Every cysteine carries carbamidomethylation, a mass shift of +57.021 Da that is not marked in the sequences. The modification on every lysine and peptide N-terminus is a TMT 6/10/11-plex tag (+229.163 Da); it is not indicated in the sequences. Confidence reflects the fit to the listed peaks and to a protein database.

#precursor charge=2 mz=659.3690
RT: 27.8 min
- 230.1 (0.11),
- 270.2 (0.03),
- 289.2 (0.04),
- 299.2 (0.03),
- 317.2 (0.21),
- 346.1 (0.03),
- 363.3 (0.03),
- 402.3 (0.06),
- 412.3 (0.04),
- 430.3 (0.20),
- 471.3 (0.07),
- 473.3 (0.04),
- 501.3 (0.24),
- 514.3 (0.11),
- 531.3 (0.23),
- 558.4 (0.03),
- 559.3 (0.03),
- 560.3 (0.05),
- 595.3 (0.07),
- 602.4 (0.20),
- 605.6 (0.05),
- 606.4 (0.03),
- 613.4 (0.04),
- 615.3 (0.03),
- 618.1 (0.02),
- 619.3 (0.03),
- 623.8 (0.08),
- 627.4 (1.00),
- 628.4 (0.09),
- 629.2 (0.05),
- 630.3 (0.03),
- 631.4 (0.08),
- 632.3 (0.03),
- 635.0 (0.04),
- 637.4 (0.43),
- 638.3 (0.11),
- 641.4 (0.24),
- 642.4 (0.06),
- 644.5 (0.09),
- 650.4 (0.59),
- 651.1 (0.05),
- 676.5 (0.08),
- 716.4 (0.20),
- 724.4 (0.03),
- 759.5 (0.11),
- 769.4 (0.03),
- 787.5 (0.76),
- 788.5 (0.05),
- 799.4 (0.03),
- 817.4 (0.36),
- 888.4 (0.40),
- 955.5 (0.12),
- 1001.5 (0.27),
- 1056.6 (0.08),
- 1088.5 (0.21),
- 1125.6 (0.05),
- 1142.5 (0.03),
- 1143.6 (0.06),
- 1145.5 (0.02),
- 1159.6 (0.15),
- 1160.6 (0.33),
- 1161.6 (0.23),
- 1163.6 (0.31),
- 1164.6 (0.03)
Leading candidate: SLATGQPATSR (firm)
PTMs: only the fixed ones
Chemical formula: C52[13C]4H97N16[15N]O19
Theoretical neutral mass: 1316.7251 Da
Share of listed intensity explained: 55%
Cleavages seen: 8 of 10
Species: Homo sapiens
Precursor neutral mass: 1316.723 Da
Fragment ions: a1 at 289.2, b1 at 317.2, y3-NH3 at 346.1, y3 at 363.3, a2 at 402.3, b2-H2O at 412.3, b2 at 430.3, a3 at 473.3, b3 at 501.3, y5-NH3 at 514.3, y5 at 531.3, b4 at 602.4, a5 at 631.4, b5-H2O at 641.4, b5-H2O isotope at 642.4, p-H2O++ at 650.4, y7 at 716.4, a6 at 759.5, b6-H2O at 769.4, b6 at 787.5, b6 isotope at 788.5, y8-H2O at 799.4, y8 at 817.4, y9 at 888.4, b8 at 955.5, y10 at 1001.5, b9 at 1056.6, b10-H2O at 1125.6, b10 at 1143.6

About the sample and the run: The sample was sourced from Homo sapiens. The sample: fraction: 18. The proteins underwent trypsin digestion. Instrument used: Orbitrap Fusion Lumos. Fragmentation used: CID. Fragment m/z values are accurate only to about 0.5.